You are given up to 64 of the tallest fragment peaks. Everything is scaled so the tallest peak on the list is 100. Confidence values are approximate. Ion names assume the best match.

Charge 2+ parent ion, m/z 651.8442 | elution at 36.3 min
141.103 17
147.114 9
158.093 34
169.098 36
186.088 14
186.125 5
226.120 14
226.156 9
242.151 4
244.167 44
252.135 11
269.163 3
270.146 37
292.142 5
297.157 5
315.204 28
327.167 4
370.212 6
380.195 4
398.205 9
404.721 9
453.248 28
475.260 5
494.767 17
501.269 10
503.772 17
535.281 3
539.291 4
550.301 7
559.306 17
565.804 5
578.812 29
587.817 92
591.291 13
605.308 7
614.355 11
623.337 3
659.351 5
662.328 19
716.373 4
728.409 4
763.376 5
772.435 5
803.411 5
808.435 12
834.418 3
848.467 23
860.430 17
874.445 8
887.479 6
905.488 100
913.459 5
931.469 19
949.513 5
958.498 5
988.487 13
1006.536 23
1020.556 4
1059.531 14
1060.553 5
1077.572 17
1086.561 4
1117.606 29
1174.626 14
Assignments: 141.103 is int. AP-CO, 147.114 is y1, 169.098 is int. AP, 226.120 is b3, 226.156 is y2-H2O, 244.167 is y2, 252.135 is int. PAT-H2O, 269.163 is a4, 270.146 is int. PAT, 292.142 is int. PH[Carbamidomethyl], 297.157 is b4, 315.204 is y3, 370.212 is a5, 380.195 is b5-H2O, 398.205 is b5, 404.721 is y7++, 453.248 is y8++, 494.767 is y9-H2O++, 501.269 is y5, 503.772 is y9++, 539.291 is y10++, 578.812 is y11-H2O++, 587.817 is y11++, 591.291 is int. PH[Carbamidomethyl]LAD, 614.355 is y6, 623.337 is y12++, 662.328 is int. PH[Carbamidomethyl]LADA, 808.435 is y7, 887.479 is y8-H2O, 905.488 is y8, 988.487 is b10, 1006.536 is y9, 1059.531 is b11, 1060.553 is y10-NH3, 1077.572 is y10, 1174.626 is y11
Peptide candidates:
1) GAPATPH[Carbamidomethyl]LADAPK, 90%
PTMs: carbamidomethylation on H7; Formula: C57H91N17O18; Theoretical neutral mass: 1301.6728 Da; Precursor mass error: +0.8 ppm; Explained intensity: 73%; Bonds covered: 11 of 12; From protein: Forkhead box protein C2 (FOXC2, Q99958); Position in protein: 193-205; Taxon: Homo sapiens; Order not shown by the fragments: A9-D10

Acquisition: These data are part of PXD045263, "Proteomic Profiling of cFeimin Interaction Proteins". The sample comes from Homo sapiens. Sample details: strain: HSkMC; material: skeletal muscle cells; genotype: overexpression of Flag-tagged cFeimin; treatment: adenoviral infection; bait Flag-cFeimin; time: 48 h differentiation; extract: anti-Flag (DYKDDDK) agarose pull-down; fraction: gel region 50-75 kDa. Digestion: trypsin. Acquisition details: instrument Orbitrap Fusion, fragmentation HCD.